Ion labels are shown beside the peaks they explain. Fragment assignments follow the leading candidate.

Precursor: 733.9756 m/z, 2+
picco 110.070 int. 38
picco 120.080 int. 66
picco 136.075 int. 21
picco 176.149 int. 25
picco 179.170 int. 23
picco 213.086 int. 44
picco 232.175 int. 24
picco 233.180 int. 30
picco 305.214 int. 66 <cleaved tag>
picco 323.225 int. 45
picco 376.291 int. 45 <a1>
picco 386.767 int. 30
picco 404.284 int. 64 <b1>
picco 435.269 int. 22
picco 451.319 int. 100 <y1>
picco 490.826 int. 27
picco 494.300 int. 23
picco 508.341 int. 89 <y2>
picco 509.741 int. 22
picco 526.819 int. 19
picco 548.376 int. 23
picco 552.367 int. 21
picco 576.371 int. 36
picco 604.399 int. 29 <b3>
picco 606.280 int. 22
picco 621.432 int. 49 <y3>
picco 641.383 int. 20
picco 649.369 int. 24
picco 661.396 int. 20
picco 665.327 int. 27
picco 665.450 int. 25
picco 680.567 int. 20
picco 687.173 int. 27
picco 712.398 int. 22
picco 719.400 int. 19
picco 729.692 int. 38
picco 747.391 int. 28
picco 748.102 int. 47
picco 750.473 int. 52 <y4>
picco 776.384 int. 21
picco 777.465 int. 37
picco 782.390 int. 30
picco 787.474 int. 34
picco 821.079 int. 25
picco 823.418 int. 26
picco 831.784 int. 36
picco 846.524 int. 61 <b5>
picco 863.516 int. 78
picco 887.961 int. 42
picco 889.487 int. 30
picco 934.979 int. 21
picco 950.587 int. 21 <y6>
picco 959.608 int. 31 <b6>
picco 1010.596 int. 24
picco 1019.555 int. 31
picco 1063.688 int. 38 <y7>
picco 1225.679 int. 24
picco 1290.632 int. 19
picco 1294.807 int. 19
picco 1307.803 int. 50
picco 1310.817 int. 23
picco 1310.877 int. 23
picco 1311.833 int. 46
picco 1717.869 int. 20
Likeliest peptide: (+304.21)-VLSLEIGK(+304.21) 99%
Modified residues: a TMTpro tag on the N-terminus and a TMTpro tag on K8 | Elemental formula: C55[13C]14H121N11[15N]4O18 | Theoretical neutral mass: 1465.9365 Da | Precursor error: +0.1 ppm | Matched intensity: 30% | Backbone bonds with an ion: 7 of 7 | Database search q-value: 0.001 | Taxon: Homo sapiens | Precursor neutral mass: 1465.937 Da | Residues the ladder does not order: none

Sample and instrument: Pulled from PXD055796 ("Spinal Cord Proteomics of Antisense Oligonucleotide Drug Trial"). The analysed material came from Homo sapiens. Proteolysis: trypsin. Fragmentation: HCD; instrument: Orbitrap Astral.